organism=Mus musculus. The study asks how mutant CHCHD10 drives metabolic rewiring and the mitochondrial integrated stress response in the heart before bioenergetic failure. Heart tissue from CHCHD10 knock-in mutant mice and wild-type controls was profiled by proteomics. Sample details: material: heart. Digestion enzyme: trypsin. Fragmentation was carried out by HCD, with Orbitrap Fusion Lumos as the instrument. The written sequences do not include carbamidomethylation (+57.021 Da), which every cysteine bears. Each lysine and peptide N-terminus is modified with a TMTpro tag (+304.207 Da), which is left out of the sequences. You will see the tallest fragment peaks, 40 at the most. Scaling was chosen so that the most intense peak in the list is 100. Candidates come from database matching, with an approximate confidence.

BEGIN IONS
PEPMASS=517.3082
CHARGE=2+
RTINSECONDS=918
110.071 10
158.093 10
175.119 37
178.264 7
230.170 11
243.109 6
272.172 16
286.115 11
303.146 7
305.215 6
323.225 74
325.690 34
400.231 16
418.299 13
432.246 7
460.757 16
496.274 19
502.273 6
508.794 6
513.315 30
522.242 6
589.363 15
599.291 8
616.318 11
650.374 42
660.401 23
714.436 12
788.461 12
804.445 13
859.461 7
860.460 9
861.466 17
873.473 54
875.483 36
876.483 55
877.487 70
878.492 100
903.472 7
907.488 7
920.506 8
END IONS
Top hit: LNGAQAR (secure, 99%)
Theoretical neutral mass: 1032.6001 Da
Precursor error: +1.7 ppm
Cleavages seen: 6 of 6
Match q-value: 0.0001
Observed mass: 1032.602 Da
Order not fixed by the main ion series: none
Peaks accounted for: 175.119 (y1), 660.401 (b4), 589.363 (b3), 418.299 (b1), 788.461 (b5), 616.318 (y6), 158.093 (y1-NH3), 599.291 (y6-NH3), 508.794 (prec-NH3^2), 502.273 (y5), 305.215 (intact tag)